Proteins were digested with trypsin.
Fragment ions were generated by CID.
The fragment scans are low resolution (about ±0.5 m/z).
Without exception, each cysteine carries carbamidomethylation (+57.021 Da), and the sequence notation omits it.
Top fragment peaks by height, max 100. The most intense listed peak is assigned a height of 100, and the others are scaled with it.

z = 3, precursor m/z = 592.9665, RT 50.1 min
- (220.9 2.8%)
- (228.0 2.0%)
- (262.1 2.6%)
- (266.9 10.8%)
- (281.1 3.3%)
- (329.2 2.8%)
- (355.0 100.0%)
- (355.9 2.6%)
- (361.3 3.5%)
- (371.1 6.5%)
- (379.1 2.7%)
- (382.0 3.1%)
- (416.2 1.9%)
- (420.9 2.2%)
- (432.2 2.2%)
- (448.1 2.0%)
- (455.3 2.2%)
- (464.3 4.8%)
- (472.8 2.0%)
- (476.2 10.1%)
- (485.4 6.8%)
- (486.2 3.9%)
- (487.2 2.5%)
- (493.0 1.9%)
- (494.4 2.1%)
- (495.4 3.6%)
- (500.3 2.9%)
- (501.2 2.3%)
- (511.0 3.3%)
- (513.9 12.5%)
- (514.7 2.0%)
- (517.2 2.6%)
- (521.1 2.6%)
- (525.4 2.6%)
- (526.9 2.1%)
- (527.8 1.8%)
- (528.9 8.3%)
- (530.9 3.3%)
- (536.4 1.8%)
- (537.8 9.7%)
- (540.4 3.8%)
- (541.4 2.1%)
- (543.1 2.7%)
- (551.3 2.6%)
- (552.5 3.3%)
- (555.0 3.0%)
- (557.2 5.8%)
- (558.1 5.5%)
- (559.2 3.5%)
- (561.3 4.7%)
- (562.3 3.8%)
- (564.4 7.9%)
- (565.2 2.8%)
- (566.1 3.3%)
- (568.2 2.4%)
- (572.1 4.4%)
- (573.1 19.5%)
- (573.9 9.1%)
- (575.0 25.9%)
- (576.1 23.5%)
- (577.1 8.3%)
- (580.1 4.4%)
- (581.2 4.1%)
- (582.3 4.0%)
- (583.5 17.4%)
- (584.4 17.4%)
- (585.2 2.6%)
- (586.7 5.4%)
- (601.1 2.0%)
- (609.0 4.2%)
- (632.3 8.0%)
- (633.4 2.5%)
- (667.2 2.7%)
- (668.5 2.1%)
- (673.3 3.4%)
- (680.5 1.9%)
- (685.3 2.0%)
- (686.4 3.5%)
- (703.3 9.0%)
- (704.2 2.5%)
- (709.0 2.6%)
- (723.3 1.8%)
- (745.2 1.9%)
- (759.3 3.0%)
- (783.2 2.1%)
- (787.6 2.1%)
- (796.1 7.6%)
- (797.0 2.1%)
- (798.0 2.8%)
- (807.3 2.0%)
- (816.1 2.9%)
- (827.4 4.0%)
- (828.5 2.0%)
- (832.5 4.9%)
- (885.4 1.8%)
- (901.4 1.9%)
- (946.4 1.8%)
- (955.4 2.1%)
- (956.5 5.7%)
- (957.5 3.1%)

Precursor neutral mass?
By the relation M = (m/z − 1.00728) × 3, M is 1775.878 Da.

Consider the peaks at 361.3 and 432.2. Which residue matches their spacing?
It works out to 70.9, which fits alanine (A) (residue mass 71.0).

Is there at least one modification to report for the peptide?
The answer is no.

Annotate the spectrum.
361.3 is y3 +TLK, 432.2 is y4 +A, 561.3 is y5 +E, 632.3 is y6 +A, 703.3 is y7 +A, 832.5 is y8 +E, 537.8 is b10²⁺, 573.1 is b11²⁺ +A, 528.9 is b10-H2O²⁺, 633.4 is y6 13C, 704.2 is y7 13C

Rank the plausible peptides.
DATDDKVTVEAAEATLK
P(correct): 0.99
Also possible: none close

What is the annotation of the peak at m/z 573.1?
It is b11²⁺ at m/z 573.1: the first 11 residues (DATDDKVTVEA), charge 2+.

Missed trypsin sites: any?
Missed cleavage count: 1; located after K6.

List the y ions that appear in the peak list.
y3, y4, y5, y6, y7 and y8.

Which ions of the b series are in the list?
b10 and b11.